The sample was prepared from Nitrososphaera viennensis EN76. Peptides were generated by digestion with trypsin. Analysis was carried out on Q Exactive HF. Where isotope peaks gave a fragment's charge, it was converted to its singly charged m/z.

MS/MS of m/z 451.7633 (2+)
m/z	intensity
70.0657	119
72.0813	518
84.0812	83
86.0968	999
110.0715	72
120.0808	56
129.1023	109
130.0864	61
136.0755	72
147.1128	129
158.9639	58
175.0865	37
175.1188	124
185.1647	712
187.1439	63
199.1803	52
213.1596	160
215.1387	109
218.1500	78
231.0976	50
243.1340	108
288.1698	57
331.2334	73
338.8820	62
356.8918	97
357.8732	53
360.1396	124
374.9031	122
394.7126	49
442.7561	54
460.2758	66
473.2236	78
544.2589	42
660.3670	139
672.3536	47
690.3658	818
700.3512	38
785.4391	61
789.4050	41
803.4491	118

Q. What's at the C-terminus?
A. Lysine, symbol K.

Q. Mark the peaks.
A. y1 147.1128, y2 218.1500, y3 331.2334, y4 460.2758, y6 690.3658, y7 803.4491, b2 213.1596, y1-H2O 129.1023, y1-NH3 130.0864, y6-H2O 672.3536, y7-H2O 785.4391, a2 185.1647, parent-H2O^2 442.7561, IT-CO internal 187.1439, IT internal 215.1387, TE internal 231.0976, EL internal 243.1340, TEE internal 360.1396, ITEE internal 473.2236, immonium V 72.0813, immonium K-NH3 84.0812, immonium L/I 86.0968

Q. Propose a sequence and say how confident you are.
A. VITEELAK
Probability correct: 99%

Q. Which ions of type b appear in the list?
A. b2.

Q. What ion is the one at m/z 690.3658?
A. The m/z 690.3658 peak is y6, meaning the last 6 residues (TEELAK), charge 1+.

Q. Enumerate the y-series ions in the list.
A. y1, y2, y3, y4, y6 and y7.

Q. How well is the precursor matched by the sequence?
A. That is an error of 0.0 ppm, since the calculated m/z is 451.7633.